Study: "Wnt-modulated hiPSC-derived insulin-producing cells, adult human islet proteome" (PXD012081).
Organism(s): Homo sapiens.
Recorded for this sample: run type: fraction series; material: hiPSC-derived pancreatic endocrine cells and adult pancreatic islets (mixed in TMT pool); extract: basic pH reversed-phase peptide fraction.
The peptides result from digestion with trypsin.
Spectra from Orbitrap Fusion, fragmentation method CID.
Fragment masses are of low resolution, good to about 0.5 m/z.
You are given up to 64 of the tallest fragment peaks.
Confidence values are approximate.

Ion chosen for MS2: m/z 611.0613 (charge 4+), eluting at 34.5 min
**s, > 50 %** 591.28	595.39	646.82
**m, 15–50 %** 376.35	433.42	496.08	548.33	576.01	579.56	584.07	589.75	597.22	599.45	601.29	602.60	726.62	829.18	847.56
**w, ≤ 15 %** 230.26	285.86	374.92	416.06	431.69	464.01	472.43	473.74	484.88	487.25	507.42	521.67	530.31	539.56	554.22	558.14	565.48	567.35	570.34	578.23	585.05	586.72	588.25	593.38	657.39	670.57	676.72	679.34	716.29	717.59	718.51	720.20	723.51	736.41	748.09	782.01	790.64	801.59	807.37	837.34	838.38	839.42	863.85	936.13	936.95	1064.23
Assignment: (tmt)-ADNAM(ox)NQC(cam)PVHFIQHGK(tmt)
Chance of being right: 0.99
Mods: a TMT 6/10/11-plex tag on the N-terminus, oxidation on M5, carbamidomethylation on C8 and a TMT 6/10/11-plex tag on K17 | Elemental formula: C99[13C]8H167N29[15N]2O30S2 | Calculated mass: 2440.2146 Da | Explained intensity: 34% | Bonds covered: 11 of 16 | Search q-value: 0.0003 | Protein match: Phospholipid-transporting ATPase IH (ATP11A, P98196) | Protein positions: 121-137 | Organism: Homo sapiens | Precursor neutral mass: 2440.216 Da | Order not shown by the fragments: A1-D2, P9-V10, H11-Q14
Fragment ions: 646.82 is y9++; 726.62 is y10++; 576.01 is b8++; 847.56 is y12++; 376.35 is y1; 433.42 is y2; 601.29 is b4; 548.33 is y7++; 416.06 is b2; 484.88 is y10+++; 570.34 is y3; 565.48 is y12+++; 530.31 is b3; 285.86 is y3++; 790.64 is y11++